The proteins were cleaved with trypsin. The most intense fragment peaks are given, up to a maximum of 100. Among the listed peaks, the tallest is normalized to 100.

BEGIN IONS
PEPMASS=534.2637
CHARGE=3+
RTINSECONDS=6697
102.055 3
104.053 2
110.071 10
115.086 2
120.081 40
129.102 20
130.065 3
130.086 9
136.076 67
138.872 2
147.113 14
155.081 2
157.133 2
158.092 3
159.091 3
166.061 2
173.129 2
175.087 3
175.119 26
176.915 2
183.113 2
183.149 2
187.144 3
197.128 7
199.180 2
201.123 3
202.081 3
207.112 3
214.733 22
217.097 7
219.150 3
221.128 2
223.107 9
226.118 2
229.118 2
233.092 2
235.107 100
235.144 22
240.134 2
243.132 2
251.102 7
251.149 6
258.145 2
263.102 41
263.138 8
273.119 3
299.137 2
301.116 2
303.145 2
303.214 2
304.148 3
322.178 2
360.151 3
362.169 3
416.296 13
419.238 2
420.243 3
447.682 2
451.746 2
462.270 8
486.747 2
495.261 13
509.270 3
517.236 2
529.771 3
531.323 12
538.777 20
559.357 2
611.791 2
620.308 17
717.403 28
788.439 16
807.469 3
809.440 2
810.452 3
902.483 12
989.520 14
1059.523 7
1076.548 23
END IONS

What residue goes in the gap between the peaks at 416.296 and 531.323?
The gap amounts to 115.027; the matching residue is aspartate (D) at residue mass 115.027.

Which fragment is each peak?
[(175.12, "y1"), (303.21, "y2"), (416.30, "y3"), (531.32, "y4"), (717.40, "y5"), (788.44, "y6"), (902.48, "y7"), (451.75, "y7++"), (989.52, "y8"), (495.26, "y8++"), (1076.55, "y9"), (538.78, "y9++"), (620.31, "y10++"), (263.10, "b2"), (362.17, "b3"), (158.09, "y1-NH3"), (486.75, "y8-NH3++"), (1059.52, "y9-NH3"), (529.77, "y9-H2O++"), (611.79, "y10-NH3++"), (235.11, "a2"), (201.12, "DL-CO internal"), (202.08, "SN internal"), (223.11, "YS-CO internal"), (229.12, "DL internal"), (233.09, "YS-H2O internal"), (235.14, "VY-CO internal"), (251.10, "YS internal"), (263.14, "VY internal"), (273.12, "SNA internal"), (360.15, "SSNA internal"), (120.08, "F immonium"), (136.08, "Y immonium"), (159.09, "W immonium")]

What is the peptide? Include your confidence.
DFVYSSNAWDLKR [99%]

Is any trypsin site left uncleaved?
Cleavage was missed after K12, for a total of 1.

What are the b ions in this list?
b2 and b3.

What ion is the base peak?
At m/z 235.107 the ion is a2, which denotes the first 2 residues (DF), charge 1+, minus CO.